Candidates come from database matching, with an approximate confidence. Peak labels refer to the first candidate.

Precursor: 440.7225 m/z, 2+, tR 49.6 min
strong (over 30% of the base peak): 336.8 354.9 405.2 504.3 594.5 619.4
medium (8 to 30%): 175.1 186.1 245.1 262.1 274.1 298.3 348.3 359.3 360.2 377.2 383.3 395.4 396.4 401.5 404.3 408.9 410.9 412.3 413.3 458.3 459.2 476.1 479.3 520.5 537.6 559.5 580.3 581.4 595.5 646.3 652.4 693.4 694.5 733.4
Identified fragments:
mz,ion
175.1,y1
245.1,b2-NH3
262.1,b2
274.1,y2
360.2,b3-NH3
377.2,b3
405.2,y3
476.1,b4
504.3,y4
619.4,y5
733.4,y6
Leading candidate: FNDVMVR
Probability: 0.99
Precursor error: +3.6 ppm
Share of listed intensity explained: 42%
Bonds covered: 6 of 6
Precursor neutral mass: 879.430 Da

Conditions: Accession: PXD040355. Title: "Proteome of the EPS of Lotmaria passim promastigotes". The study characterises the protein composition of extracellular polymeric substances (EPS) with extracellular vesicles secreted by promastigotes of the honeybee trypanosomatid parasite Lotmaria passim. EPS from late-log cultures was collected by ultracentrifugation and profiled by LC-MS/MS, and the protein list was compared with published vesicle proteomes of other trypanosomatids. Sample conditions: organism: Lotmaria passim; material: extracellular polymeric substances with extracellular vesicles from promastigotes; time: late-log phase; extract: 100,000 x g ultracentrifugation pellet, in-gel trypsin digest. Proteolytic enzyme: trypsin. Mass spectrometer: LTQ Orbitrap Velos. Fragmentation method: CID. Fragment masses are of low resolution, good to about 0.5 m/z.